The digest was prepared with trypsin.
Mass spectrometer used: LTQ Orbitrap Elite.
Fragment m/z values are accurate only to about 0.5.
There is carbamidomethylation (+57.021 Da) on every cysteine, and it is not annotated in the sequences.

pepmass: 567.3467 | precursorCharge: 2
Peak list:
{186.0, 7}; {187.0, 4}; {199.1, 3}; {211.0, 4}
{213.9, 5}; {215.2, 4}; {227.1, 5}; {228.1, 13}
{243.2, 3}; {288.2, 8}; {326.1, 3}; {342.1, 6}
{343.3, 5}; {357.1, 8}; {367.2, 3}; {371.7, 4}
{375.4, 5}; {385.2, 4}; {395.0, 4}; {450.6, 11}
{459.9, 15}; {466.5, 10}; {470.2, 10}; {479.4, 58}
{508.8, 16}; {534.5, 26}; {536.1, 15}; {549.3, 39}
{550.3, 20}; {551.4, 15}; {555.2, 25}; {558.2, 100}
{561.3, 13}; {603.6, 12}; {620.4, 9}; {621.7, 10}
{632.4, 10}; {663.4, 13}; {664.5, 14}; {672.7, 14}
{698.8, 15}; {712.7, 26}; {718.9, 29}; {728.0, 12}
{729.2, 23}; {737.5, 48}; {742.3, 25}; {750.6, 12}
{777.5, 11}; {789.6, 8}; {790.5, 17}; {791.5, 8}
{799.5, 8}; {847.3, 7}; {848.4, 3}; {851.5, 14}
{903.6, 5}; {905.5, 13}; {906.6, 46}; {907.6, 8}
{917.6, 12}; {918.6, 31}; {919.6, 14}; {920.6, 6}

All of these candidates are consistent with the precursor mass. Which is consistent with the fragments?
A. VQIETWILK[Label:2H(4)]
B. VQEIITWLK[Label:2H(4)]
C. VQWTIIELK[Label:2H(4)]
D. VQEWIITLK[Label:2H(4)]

B
Looking at matched b and y ions, we get 4 for A, 8 for B, 2 for C and 4 for D.

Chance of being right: 0.98
Interpreted peaks: 558.2: p-H2O++; 906.6: y7; 664.5: y5; 228.1: b2; 777.5: y6; 470.2: b4; 907.6: y7 iso1; 357.1: b3; 211.0: b2-NH3